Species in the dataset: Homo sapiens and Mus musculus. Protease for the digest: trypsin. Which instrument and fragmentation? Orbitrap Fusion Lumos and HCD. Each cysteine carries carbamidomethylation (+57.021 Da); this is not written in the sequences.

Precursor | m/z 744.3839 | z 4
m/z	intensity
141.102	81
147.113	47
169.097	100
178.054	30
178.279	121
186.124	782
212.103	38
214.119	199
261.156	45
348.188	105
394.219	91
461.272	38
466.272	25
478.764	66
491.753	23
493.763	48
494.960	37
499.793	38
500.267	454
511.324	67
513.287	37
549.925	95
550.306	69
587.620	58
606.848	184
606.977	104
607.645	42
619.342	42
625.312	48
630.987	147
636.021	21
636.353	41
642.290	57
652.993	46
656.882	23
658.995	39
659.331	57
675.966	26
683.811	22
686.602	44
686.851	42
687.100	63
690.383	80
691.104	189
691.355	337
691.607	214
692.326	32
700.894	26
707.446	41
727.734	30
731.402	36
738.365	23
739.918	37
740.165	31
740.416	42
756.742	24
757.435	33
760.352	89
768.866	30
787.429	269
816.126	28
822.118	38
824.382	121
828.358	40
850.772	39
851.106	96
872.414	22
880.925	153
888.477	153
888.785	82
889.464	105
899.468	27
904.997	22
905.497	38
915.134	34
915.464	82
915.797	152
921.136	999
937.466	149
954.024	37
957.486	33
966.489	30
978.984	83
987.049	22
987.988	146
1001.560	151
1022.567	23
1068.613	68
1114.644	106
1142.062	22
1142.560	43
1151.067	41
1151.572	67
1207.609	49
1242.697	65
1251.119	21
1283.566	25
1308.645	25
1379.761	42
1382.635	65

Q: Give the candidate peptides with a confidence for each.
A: NVPNGNSRSDQQAQVHQLLTPASAISNK
Estimated confidence: very strong, 99%
Other contenders: none

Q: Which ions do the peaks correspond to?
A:
y26^3	921.136
a2	186.124
y26^4+i	691.355
y8	787.429
y26^4+2i	691.607
b2	214.119
y26^4	691.104
y9	888.477
y10	1001.560
y11	1114.644
y3	348.188
y24^3+i	851.106
y8^2	394.219
y25^3	888.785
y7	690.383
y12	1242.697
y1	147.113
y2	261.156
y6	619.342
y14^2+i	740.416
y13	1379.761
y24^3	850.772
y4	461.272
y14^2	739.918
y14-NH3^2	731.402